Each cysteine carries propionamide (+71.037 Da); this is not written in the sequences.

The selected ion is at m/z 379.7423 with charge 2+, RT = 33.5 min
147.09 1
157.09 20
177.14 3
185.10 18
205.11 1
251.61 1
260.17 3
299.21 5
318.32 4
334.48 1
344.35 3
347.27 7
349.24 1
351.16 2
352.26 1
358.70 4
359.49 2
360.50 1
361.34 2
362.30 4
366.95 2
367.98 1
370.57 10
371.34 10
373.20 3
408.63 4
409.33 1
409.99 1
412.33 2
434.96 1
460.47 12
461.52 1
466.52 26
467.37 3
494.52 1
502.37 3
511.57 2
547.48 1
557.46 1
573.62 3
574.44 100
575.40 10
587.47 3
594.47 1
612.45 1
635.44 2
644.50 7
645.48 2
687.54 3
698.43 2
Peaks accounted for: 157.09 a2; 185.10 b2; 260.17 y2; 299.21 b3; 344.35 y6^2; 347.27 y3; 370.57 parent-18^2; 412.33 b4; 460.47 y4; 461.52 y4 13C; 574.44 y5; 575.40 y5 13C; 687.54 y6
Assignment: ALNISLK
Probability correct: 99%
Modified residues: none; Elemental formula: C34H63N9O10; Calculated mass: 757.4698 Da; Explained intensity: 64%; Precursor neutral mass: 757.470 Da; Residues whose order the peaks leave open: L6-K7

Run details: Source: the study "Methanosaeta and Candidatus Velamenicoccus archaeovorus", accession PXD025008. Sample details: run type: fraction series; organism: Methanosaeta and Candidatus Velamenicoccus archaeovorus (enrichment culture); material: cells; medium: methanogenic medium with limonene as carbon source; fraction: gel slice 10. Digested with trypsin. Acquisition: CID on LTQ Orbitrap Velos. Fragment m/z values are accurate only to about 0.5.